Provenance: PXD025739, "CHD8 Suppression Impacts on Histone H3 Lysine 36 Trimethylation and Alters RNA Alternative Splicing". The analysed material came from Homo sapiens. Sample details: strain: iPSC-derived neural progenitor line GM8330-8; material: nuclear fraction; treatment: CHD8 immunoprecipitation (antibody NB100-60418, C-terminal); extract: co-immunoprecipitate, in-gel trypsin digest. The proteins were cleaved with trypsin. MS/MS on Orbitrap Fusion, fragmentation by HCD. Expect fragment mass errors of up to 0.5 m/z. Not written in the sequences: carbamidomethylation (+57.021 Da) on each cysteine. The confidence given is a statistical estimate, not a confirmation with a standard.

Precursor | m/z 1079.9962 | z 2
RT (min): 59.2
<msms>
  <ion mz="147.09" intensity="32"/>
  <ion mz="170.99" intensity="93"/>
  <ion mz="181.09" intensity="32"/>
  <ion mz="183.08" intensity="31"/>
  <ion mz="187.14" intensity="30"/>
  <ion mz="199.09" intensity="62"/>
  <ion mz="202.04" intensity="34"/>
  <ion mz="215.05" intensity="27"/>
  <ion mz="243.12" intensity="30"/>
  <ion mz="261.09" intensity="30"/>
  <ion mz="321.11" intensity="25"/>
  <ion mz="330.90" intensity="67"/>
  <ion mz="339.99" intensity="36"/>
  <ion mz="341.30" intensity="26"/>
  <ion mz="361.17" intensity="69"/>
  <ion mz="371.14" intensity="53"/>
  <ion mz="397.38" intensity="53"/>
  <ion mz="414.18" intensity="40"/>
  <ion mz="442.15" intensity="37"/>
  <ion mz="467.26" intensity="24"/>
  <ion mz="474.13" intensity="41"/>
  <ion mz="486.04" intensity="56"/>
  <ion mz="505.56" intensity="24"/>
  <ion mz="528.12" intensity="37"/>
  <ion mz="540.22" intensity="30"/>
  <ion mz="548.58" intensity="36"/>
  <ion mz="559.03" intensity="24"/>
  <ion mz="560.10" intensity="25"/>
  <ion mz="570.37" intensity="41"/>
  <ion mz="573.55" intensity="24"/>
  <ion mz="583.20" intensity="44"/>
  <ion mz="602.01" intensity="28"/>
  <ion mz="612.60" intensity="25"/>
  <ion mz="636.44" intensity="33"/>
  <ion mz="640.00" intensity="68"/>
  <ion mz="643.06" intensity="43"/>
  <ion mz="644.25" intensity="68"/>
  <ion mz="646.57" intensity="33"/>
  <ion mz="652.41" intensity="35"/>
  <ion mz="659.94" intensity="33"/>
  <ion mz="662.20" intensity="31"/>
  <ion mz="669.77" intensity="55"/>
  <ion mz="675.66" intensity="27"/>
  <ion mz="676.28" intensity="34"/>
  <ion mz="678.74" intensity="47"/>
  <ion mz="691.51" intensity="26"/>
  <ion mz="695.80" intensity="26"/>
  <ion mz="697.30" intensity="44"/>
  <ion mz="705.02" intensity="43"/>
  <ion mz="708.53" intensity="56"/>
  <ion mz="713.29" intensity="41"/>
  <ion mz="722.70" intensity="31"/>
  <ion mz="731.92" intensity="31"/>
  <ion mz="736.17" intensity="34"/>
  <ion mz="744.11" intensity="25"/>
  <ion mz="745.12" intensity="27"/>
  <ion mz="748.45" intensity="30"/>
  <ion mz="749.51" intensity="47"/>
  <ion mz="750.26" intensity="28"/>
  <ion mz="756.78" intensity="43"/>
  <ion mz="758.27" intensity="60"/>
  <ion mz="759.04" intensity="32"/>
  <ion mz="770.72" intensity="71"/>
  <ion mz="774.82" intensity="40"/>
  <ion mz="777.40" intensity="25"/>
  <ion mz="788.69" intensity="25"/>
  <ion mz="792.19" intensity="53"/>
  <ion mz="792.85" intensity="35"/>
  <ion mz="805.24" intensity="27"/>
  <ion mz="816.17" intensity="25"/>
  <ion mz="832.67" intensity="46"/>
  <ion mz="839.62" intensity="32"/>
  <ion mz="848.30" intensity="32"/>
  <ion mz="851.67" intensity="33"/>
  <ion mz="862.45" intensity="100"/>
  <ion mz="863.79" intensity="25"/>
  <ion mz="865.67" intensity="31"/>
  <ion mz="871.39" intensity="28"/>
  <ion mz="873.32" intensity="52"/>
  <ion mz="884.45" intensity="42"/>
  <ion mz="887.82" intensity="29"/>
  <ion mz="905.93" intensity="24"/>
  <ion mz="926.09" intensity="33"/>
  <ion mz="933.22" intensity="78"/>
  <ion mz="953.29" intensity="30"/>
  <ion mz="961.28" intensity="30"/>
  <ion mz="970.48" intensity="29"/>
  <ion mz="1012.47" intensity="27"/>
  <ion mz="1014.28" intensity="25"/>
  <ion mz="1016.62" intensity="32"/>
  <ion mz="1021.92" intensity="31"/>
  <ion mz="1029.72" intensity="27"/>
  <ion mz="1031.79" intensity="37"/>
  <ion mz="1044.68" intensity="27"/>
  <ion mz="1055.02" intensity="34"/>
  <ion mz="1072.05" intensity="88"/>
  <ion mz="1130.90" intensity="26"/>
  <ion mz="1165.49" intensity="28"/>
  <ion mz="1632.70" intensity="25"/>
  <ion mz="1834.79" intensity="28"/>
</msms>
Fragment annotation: {"y1": 147.09, "y3": 361.17, "y4": 474.13, "y6": 662.20, "y7": 749.51, "y8": 862.45, "y10^2": 570.37, "y13^2": 758.27, "y14^2": 816.17, "y18^2": 1029.72, "b2": 199.09, "b4": 442.15, "b6": 644.25, "b2-H2O": 181.09, "b10-H2O": 1165.49, "a2": 170.99}
Matches:
#1 TPQN[Deamidated]SDDCTYNLSSTLTLK: about even, 55%
#2 TPQ[Deamidated]NSDDCTYNLSSTLTLK: less likely, 30%
#3 TPQNSDDCTYN[Deamidated]LSSTLTLK: less likely, 10%
Positional isomers that this scan does not fully resolve.